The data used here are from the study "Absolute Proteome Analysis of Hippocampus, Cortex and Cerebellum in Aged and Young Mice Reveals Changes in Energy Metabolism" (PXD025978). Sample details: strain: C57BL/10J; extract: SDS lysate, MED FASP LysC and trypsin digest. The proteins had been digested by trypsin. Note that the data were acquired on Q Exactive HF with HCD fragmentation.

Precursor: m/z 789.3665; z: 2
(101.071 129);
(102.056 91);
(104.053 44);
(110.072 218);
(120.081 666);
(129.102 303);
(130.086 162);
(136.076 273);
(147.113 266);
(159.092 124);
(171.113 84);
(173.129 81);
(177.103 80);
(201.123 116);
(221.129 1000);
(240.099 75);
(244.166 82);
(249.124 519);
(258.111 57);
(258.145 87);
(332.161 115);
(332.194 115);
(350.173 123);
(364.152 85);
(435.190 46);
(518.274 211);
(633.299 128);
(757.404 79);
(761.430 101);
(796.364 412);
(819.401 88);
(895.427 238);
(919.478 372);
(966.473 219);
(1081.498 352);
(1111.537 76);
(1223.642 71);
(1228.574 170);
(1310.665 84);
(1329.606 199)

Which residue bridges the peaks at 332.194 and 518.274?
Observed difference: 186.080. Matching residue: tryptophan (W). Residue mass: 186.079.

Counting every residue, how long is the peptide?
It has 13 residues.

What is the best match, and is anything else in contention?
1) TFTFDAVYDWNAK	99%

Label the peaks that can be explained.
147.11: y1, 332.19: y3, 518.27: y4, 633.30: y5, 796.36: y6, 895.43: y7, 966.47: y8, 1081.50: y9, 1228.57: y10, 1329.61: y11, 249.12: b2, 350.17: b3, 129.10: y1-H2O, 130.09: y1-NH3, 201.12: y2-NH3, 332.16: b3-H2O, 221.13: a2, 171.11: internal AV, 364.15: internal TFD, 435.19: internal TFDA, 120.08: imm(F), 136.08: imm(Y), 159.09: imm(W)

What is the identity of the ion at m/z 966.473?
You are looking at y8 at m/z 966.473, which corresponds to the last 8 residues (AVYDWNAK), charge 1+.

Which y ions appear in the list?
y1, y3, y4, y5, y6, y7, y8, y9, y10 and y11.